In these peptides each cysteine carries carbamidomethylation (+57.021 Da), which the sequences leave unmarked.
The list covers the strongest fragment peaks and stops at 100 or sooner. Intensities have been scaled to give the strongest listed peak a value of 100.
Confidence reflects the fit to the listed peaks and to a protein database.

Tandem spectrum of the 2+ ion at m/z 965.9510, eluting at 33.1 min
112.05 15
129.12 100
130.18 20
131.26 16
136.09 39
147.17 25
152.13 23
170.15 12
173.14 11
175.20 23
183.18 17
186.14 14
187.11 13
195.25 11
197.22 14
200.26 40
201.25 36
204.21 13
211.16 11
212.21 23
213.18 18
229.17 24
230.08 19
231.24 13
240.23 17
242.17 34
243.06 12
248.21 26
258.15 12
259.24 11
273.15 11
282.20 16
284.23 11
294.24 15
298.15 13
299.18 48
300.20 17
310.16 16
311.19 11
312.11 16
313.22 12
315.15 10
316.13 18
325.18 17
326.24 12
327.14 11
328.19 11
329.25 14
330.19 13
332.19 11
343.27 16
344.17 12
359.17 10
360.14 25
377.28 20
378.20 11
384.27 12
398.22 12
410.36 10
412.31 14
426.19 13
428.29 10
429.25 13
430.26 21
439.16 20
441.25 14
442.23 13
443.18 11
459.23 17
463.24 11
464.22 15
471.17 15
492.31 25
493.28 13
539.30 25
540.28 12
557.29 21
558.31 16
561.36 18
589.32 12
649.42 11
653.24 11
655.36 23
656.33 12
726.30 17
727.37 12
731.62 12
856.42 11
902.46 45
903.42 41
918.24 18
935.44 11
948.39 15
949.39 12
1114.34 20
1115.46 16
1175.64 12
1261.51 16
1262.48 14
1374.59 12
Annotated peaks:
  129.12 y1-H2O
  136.09 imm Y
  147.17 y1
  211.16 b2-H2O
  229.17 b2
  248.21 y2
  282.20 b3-H2O
  300.20 b3
  377.28 y3
  410.36 b4-H2O
  428.29 b4
  492.31 y4
  539.30 b5-H2O
  557.29 b5
  655.36 y5
  656.33 y5 iso1
  726.30 y6
  1261.51 y11
  1262.48 y11 iso1
  1374.59 y12
Peptide call: EVAKELFGSEDAYDETK
Estimated probability: 0.99
Chemical formula: C84H127N19O33
Theoretical neutral mass: 1929.8844 Da
Error: +1.6 ppm
Explained intensity: 26%
Bonds covered: 11 of 16
Protein's organism: Escherichia coli
Neutral mass: 1929.887 Da
Residues whose order the peaks leave open: E1-V2, F7-D11

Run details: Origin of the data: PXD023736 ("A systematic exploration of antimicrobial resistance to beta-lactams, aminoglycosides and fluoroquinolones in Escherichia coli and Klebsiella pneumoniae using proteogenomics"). The sample was prepared from Escherichia coli. Experimental condition: material: cell pellet; medium: Mueller-Hinton II broth; time: overnight culture. The protein sample was treated with trypsin for digestion. Fragmentation by HCD; spectra measured on Orbitrap Fusion Lumos. MS2 resolution: low (0.5 m/z tolerance).